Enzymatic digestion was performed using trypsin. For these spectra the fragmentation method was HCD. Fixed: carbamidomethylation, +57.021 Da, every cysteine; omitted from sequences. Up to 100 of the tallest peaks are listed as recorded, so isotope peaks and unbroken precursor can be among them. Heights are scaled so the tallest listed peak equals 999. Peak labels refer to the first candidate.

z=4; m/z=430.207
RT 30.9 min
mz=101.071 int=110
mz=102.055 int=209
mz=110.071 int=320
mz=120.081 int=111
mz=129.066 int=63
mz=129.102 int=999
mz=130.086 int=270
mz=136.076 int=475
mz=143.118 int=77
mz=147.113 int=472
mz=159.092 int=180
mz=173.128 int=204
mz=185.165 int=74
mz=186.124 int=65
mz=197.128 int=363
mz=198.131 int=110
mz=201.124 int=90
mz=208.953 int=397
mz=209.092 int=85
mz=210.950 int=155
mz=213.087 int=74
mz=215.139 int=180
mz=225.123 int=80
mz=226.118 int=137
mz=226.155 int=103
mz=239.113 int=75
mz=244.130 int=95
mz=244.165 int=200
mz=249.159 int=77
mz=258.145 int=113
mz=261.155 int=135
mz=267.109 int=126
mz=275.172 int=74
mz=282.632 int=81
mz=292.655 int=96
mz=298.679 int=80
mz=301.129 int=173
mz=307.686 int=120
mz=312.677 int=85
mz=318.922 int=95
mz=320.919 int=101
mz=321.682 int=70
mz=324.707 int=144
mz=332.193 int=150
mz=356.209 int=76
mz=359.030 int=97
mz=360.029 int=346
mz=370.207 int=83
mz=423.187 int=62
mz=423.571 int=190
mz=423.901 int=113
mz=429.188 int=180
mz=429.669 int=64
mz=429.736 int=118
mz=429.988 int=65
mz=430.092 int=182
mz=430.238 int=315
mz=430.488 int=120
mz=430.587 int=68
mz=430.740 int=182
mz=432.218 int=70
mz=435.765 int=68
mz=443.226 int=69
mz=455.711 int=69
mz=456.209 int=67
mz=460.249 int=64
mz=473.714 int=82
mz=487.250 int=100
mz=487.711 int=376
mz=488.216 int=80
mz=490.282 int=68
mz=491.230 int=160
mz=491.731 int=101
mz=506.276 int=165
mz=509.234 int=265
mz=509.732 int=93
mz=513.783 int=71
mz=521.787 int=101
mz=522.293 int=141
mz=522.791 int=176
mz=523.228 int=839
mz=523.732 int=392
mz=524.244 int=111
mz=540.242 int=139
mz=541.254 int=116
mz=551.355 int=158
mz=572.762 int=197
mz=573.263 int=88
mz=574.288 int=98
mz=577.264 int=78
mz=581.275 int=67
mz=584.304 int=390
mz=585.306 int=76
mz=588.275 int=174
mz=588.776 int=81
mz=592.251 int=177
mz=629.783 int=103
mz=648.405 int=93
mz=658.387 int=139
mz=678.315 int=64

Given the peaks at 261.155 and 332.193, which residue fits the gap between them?
The spacing comes out at 71.038. That corresponds to alanine (A), residue mass 71.037.

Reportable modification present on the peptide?
The answer is yes: oxidation on M4.

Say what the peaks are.
y1 +K (147.113); y2 +N (261.155); y3 +A (332.193); y4 +Q (460.249); y5 +N (574.288); b2 +HE (267.109); b6++ (423.187); b7++ +E (487.711); b8++ +A (523.228); b9++ +V (572.762); b10++ +N (629.783); y1-H2O (129.102); y1-NH3 (130.086); y2-NH3 (244.130); y4-NH3 (443.226); y9-H2O++ (506.276); a2 (239.113); imm Q (101.071); imm E (102.055); imm H (110.071); imm F (120.081); b7++ iso1 (488.216); b8++ iso1 (523.732); b9++ iso1 (573.263)

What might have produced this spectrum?
HEQM[Oxidation]FREAVNQANK
Certainty: very strong
Not ruled out: -

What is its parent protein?
Glutamate receptor ionotropic, NMDA 1 (GRIN1, Q05586), residues 38 to 51.

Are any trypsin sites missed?
Yes: after R6 (1 in all).

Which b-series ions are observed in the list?
b2, b6, b7, b8, b9 and b10.

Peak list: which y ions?
y1, y2, y3, y4 and y5.